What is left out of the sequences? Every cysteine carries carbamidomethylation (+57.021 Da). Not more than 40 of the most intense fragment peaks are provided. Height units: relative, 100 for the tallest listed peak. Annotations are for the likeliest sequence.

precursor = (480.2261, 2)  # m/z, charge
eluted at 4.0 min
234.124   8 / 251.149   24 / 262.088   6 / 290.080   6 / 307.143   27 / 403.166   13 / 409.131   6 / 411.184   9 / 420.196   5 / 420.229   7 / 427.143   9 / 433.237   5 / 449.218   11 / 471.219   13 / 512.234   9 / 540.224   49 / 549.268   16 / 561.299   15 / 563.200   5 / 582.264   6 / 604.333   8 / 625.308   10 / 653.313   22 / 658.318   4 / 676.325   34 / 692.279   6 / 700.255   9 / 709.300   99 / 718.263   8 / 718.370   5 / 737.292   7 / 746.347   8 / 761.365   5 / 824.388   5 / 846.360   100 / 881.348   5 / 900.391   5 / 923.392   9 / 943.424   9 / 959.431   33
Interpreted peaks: {"y2 +CK": 307.14, "y3 +I": 420.23, "y4 +E": 549.27, "y5 +C": 709.30, "y6 +H": 846.36, "b2 +LH": 251.15, "b3 +C": 411.18, "b4 +E": 540.22, "b5 +I": 653.31, "y5-NH3": 692.28, "a5": 625.31, "prec-H2O++": 471.22, "internal CE": 290.08, "internal CEI": 403.17}
Matches:
1. LHCEICK | high
Calculated monoisotopic mass: 958.4365 Da
Precursor error: +1.2 ppm
Share of listed intensity explained: 63%
Bonds covered: 5 of 6
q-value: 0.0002

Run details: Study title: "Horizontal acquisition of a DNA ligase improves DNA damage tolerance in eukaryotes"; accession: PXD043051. Taxonomy: Adineta vaga. Conditions of this sample: material: whole animal soluble protein extract. The digesting enzyme was trypsin. The mass spectrometer was timsTOF Pro.